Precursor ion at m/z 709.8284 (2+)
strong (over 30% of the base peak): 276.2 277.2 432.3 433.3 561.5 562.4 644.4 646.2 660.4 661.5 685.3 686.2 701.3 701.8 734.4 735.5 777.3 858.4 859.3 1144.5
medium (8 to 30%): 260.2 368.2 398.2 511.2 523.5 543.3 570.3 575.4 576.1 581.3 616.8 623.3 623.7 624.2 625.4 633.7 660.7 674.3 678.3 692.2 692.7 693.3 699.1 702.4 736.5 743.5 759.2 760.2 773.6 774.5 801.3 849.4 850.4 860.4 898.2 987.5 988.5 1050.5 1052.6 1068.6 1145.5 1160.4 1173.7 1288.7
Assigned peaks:
ion	m/z
y2 +TR	276.2
y4 +GV	432.3
y5 +E	561.5
y6 +V	660.4
y7 +L	773.6
y11²⁺	623.3
b5	646.2
b6 +L	759.2
b7 +V	858.4
b8 +E	987.5
y5-H2O	543.3
a2	260.2
p-NH3²⁺	701.8
Suggested sequence: [+42.0106]-MNDNELVEGVTR
Match probability: 99%
Precursor error: -6.0 ppm | Matched intensity: 29% | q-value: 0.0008 | From protein: MABP domain-containing protein (AB1Y20_007908, A0AB34IS77) | Protein positions: 1-12 | Measured neutral mass: 1417.642 Da | Order not fixed by the main ion series: N2-E5, G9-V10, T11-R12

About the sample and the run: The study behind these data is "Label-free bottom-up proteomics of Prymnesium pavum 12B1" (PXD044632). The sample under study is from Prymnesium parvum. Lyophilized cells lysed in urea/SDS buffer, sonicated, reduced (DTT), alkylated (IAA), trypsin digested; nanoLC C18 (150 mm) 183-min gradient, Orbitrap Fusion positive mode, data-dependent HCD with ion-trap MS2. Experimental condition: strain: 12B1; material: lyophilized cell pellet; extract: tryptic peptides (urea/SDS lysate). Digestion was done with trypsin. Fragmentation was carried out by CID, with Orbitrap Fusion as the instrument. Fragment tolerance: 0.5 m/z.